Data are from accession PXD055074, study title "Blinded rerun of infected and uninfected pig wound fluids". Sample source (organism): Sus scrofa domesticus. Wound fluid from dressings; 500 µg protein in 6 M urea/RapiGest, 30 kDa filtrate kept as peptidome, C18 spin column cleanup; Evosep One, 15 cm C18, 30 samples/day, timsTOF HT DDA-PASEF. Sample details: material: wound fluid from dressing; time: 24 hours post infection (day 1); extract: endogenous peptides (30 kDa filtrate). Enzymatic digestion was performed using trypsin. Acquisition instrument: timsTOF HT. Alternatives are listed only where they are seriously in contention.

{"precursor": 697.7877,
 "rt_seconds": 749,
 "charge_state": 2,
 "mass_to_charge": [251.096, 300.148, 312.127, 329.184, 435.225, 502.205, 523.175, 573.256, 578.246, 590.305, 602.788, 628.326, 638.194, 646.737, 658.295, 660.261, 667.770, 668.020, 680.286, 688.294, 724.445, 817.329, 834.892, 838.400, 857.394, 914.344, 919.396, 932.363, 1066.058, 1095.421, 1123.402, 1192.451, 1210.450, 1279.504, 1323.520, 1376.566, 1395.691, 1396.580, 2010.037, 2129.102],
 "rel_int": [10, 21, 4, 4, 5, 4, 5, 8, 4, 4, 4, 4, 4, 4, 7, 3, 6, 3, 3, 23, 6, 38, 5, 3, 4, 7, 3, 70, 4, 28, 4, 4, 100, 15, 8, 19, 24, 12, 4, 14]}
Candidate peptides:
* AIDYDEDEDGRP | 99%
Error: -1.8 ppm | Matched intensity: 61% | Cleavages seen: 9 of 11 | Neutral mass: 1393.561 Da | Termini: one end was not made by the enzyme | Order not shown by the fragments: E8-G10
Annotated peaks: 573.256: y5+, 578.246: b5+, 688.294: y6+, 817.329: y7+, 914.344: y8-H2O+, 932.363: y8+, 1095.421: y9+, 1123.402: b10+, 1192.451: y10-H2O+, 1210.450: y10+, 1279.504: b11+, 1323.520: y11+